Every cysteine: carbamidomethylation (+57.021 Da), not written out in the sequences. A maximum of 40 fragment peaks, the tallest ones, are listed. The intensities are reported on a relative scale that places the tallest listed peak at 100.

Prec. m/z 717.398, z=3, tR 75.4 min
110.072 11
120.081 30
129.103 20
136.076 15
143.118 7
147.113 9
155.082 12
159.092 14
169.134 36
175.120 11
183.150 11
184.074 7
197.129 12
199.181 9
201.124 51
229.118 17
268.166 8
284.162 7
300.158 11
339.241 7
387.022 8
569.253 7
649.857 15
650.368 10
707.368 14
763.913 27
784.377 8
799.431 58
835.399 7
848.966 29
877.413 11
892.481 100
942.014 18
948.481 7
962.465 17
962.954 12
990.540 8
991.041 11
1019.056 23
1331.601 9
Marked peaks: 120.081 immonium F, 136.076 immonium Y, 143.118 a2+, 155.082 internal-GP, 169.134 internal-PV-CO, 175.120 y1+, 197.129 internal-PV, 201.124 internal-ID-CO, 229.118 internal-ID, 268.166 b3+, 284.162 internal-PVS, 300.158 internal-AID, 649.857 y10++, 707.368 y11++, 763.913 y12++, 799.431 y13++, 848.966 y14++, 892.481 y15++, 942.014 y16++, 990.540 y17++, 991.041 y17++ isotope, 1019.056 y18++
Match: IGPVSVAIDATRPQFIFYR
Chance of being right: 99%
Modified residues: none
Molecular formula: C101H156N26O26
Explained intensity: 74%
Bonds covered: 10 of 18
Protein match: Cathepsin S, ortholog 2, tandem duplicate 2 isoform X1 (ctss2.2, A0A8M3ATF0)
Peptide ends: one end was not made by the enzyme
Stretches of unproven order: A10-Y18

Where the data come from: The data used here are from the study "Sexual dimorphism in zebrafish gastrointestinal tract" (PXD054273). The sample was prepared from Danio rerio. Digestion of the proteins employed trypsin. Mass spectrometer Q Exactive HF, fragmentation HCD.